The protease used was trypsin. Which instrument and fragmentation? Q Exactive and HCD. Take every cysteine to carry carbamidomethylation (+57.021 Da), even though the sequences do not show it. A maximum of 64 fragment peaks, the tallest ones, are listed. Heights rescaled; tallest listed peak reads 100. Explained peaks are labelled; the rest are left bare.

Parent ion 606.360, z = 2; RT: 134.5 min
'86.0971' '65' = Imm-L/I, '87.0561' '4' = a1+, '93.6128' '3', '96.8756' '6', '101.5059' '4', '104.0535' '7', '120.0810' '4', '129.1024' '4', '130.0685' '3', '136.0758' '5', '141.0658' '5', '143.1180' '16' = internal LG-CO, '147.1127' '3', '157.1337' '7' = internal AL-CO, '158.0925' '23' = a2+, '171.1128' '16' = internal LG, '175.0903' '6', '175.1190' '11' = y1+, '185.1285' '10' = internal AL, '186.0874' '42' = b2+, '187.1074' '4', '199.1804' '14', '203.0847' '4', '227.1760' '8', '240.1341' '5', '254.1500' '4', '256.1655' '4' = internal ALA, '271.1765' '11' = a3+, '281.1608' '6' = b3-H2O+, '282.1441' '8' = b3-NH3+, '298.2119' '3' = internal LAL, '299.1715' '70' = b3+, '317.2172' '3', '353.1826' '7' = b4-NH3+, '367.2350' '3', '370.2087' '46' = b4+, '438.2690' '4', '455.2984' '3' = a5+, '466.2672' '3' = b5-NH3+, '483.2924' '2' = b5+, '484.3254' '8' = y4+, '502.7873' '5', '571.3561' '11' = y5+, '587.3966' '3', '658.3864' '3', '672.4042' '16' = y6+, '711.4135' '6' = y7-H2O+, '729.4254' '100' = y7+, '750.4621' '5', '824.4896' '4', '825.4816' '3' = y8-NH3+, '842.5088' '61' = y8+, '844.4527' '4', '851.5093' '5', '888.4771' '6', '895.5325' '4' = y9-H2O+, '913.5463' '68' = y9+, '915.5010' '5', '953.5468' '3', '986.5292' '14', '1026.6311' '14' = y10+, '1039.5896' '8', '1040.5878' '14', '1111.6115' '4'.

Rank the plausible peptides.
NALALGTSPIVR
Probability correct: 0.98